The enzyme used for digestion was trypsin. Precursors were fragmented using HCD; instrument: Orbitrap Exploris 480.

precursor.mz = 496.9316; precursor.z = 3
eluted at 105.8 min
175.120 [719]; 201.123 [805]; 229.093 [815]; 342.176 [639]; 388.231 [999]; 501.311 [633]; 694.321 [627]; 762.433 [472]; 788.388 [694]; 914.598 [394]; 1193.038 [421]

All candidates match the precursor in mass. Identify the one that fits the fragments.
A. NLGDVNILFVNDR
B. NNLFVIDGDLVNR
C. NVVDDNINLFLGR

The answer is B. Count the b and y ions that match: 1 for A, 6 for B and 1 for C.

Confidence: high
Assignments:
175.120 y1
229.093 b2
342.176 b3
388.231 y3
501.311 y4
788.388 y7